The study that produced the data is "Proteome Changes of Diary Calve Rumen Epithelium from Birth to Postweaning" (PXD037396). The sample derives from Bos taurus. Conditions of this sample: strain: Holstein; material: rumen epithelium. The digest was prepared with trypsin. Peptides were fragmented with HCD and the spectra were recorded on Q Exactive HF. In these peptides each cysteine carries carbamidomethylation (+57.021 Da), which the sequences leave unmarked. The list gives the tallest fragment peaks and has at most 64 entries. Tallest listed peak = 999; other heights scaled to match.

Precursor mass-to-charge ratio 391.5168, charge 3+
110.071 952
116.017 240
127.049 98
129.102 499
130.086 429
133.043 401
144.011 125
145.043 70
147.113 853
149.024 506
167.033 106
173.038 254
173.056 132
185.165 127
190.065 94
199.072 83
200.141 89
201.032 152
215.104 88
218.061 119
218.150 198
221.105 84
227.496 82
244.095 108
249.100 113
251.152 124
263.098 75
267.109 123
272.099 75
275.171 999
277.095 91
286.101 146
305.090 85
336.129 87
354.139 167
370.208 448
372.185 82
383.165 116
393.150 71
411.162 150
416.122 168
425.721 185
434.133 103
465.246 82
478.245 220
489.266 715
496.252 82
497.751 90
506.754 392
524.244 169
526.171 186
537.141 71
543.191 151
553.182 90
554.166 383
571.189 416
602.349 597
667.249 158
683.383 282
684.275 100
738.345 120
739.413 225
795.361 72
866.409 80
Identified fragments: 147.113 y1 | 218.150 y2 | 275.171 y3 | 489.266 y5 | 602.349 y6 | 739.413 y7 | 370.208 y7^2 | 478.245 y9^2 | 506.754 y10^2 | 218.061 b2 | 305.090 b3 | 434.133 b4 | 571.189 b5 | 286.101 b5^2 | 684.275 b6 | 129.102 y1-H2O | 130.086 y1-NH3 | 200.141 y2-H2O | 372.185 y4-H2O | 425.721 y8-H2O^2 | 497.751 y10-H2O^2 | 416.122 b4-H2O | 553.182 b5-H2O | 383.165 b7-H2O^2 | 133.043 a1 | 190.065 a2 | 277.095 a3 | 173.056 int(DG) | 215.104 int(VD) | 244.095 int(DGA) | 249.100 int(EH-H2O) | 251.152 int(HL) | 267.109 int(EH) | 336.129 int(SEH-H2O) | 354.139 int(SEH) | 411.162 int(GSEH) | 465.246 int(HLVD) | 110.071 Imm-H
Candidate: CGSEHLVDGAK, probability 0.99
Mods: only the fixed ones | Mass error: -0.5 ppm | Explained intensity: 72% | Backbone bonds with an ion: 9 of 10 | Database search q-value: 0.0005 | Observed mass: 1171.529 Da | Cleavage: one end was not made by the enzyme